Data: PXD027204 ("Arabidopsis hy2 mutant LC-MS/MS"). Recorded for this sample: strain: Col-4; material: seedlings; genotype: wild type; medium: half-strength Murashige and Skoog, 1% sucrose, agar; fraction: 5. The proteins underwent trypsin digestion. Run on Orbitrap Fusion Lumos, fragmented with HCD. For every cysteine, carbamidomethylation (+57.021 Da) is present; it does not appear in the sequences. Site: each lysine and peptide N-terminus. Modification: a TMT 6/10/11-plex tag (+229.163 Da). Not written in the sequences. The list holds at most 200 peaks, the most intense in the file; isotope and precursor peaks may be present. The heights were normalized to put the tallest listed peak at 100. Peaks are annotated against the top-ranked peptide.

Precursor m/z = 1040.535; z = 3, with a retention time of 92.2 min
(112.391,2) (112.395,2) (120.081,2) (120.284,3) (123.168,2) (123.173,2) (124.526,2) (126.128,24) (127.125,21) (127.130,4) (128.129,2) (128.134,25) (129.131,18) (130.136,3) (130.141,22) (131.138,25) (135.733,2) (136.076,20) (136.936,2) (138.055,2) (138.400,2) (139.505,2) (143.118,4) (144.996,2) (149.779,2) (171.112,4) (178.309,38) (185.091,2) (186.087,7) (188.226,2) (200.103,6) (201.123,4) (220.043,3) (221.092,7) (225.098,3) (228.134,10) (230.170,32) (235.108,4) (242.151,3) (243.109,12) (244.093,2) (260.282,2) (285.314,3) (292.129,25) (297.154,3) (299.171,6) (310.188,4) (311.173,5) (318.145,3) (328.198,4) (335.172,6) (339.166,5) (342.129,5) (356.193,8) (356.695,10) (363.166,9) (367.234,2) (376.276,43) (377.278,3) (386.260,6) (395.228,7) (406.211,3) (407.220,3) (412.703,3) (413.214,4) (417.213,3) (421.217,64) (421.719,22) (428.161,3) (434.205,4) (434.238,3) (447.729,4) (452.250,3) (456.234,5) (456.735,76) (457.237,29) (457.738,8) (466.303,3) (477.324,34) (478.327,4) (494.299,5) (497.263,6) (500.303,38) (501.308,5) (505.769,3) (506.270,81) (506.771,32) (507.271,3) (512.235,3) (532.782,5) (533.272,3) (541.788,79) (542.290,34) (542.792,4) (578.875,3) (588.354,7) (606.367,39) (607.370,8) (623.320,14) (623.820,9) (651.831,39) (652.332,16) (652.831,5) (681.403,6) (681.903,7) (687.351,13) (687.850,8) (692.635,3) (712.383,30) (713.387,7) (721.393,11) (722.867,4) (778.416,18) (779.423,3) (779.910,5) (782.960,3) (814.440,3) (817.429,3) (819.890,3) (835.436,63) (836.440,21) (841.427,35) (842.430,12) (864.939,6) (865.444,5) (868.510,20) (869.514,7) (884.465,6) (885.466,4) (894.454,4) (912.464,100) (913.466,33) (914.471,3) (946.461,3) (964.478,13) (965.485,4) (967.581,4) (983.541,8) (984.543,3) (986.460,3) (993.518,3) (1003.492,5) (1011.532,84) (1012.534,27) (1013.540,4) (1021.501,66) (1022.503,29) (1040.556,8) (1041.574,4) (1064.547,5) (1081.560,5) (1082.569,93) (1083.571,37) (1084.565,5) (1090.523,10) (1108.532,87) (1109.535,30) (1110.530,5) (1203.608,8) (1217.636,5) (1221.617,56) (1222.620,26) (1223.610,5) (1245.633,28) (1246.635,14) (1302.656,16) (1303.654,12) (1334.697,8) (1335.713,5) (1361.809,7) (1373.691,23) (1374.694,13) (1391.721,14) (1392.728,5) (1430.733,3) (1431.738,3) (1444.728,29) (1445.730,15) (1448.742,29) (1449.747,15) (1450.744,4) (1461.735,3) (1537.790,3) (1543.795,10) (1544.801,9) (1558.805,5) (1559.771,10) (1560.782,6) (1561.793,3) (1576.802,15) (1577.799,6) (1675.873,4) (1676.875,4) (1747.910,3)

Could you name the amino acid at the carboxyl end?
Lysine, K.

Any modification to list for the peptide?
No reportable modification.

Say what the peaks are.
376.276 y1, 477.324 y2, 606.367 y3, 721.393 y4, 778.416 y5, 835.436 y6, 964.478 y7, 1021.501 y8, 1108.532 y9, 1221.617 y10, 1334.697 y11, 1391.721 y12, 1448.742 y13, 1576.802 y14, 1675.873 y15, 386.260 b2, 500.303 b3, 712.383 b5, 841.427 b6, 912.464 b7, 1011.532 b8, 1082.569 b9, 1245.633 b10, 1302.656 b11, 1373.691 b12, 1444.728 b13, 1543.795 b14, 588.354 y3-H2O, 817.429 y6-H2O, 946.461 y7-H2O, 1003.492 y8-H2O, 1090.523 y9-H2O, 1203.608 y10-H2O, 1430.733 y13-H2O, 1558.805 y14-H2O, 1559.771 y14-NH3, 894.454 b7-H2O, 993.518 b8-H2O, 884.465 a7, 983.541 a8, 1217.636 a10, 143.118 internal AV-CO, 171.112 internal AV, 186.087 internal QG, 200.103 internal GAA, 201.123 internal LS, 221.092 internal YG, 228.134 internal VQ, 235.108 internal AY, 242.151 internal AVA, 243.109 internal QGG, 244.093 internal GEG, 292.129 internal AYG, 299.171 internal AVQ, 311.173 internal VNP, 342.129 internal PDE, 356.193 internal AVQG, 363.166 internal AYGA, 512.235 internal PDEAV, 136.076 imm Y, 230.170 tag ion, 126.128 tag reporter, 127.125 tag reporter, 127.130 tag reporter, 128.129 tag reporter, 128.134 tag reporter, 129.131 tag reporter, 130.136 tag reporter, 130.141 tag reporter, 131.138 tag reporter, 377.278 y1 13C, 478.327 y2 13C, 501.308 b3 13C, 607.370 y3 13C, 713.387 b5 13C, 779.423 y5 13C, 836.440 y6 13C, 842.430 b6 13C, 885.466 a7 13C, 913.466 b7 13C, 914.471 b7 13C2, 965.485 y7 13C, 984.543 a8 13C, 1012.534 b8 13C, 1013.540 b8 13C2, 1022.503 y8 13C, 1083.571 b9 13C, 1084.565 b9 13C2, 1109.535 y9 13C, 1110.530 y9 13C2, 1222.620 y10 13C, 1246.635 b10 13C, 1303.654 b11 13C, 1374.694 b12 13C, 1392.728 y12 13C, 1431.738 y13-H2O 13C, 1445.730 b13 13C, 1449.747 y13 13C, 1450.744 y13 13C2, 1544.801 b14 13C, 1560.782 y14-NH3 13C, 1561.793 y14-NH3 13C2, 1577.799 y14 13C, 1676.875 y15 13C

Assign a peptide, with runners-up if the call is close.
GVNPDEAVAYGAAVQGGILSGEGGDETK
Estimated confidence: almost certain, 99%

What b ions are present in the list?
b2, b3, b5, b6, b7, b8, b9, b10, b11, b12, b13 and b14.

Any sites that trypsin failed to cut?
No, none.

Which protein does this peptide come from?
Heat shock 70 kDa protein BIP1 (BIP1, Q9LKR3), residues 393 to 420; it is shared, with other genes numbering 4.